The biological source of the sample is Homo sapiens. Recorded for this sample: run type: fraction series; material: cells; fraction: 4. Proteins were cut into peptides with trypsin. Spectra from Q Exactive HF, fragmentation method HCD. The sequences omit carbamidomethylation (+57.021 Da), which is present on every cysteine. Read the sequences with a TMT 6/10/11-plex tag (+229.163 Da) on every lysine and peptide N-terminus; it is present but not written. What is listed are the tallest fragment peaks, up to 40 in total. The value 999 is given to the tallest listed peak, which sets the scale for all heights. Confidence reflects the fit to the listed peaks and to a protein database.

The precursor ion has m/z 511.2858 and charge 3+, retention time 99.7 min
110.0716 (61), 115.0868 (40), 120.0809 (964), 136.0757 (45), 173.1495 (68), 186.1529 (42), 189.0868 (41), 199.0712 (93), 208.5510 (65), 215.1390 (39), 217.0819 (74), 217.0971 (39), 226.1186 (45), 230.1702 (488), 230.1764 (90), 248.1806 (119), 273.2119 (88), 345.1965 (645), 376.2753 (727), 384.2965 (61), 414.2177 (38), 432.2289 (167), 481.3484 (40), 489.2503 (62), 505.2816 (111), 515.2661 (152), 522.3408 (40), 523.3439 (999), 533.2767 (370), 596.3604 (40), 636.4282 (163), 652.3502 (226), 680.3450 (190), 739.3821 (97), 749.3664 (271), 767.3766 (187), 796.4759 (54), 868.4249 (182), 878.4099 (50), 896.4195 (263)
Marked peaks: 120.08 = F immonium, 189.09 = internal-ST, 199.07 = internal-SE-18, 217.08 = internal-SE, 230.17 = tag ion, 345.20 = b1, 376.28 = y1, 414.22 = b2-18, 432.23 = b2, 505.28 = prec-18(3+), 515.27 = b3-18, 523.34 = y2, 533.28 = b3, 636.43 = y3, 652.35 = a4, 680.35 = b4, 739.38 = a5, 749.37 = b5-18, 767.38 = b5, 868.42 = a6, 878.41 = b6-18, 896.42 = b6
ID: N[Deamidated]STFSEIFK
ID confidence: 99%
Precursor mass error: +1.3 ppm
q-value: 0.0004
Protein match: Transketolase (TKT, P29401)
Location: 344-352
Organism: Homo sapiens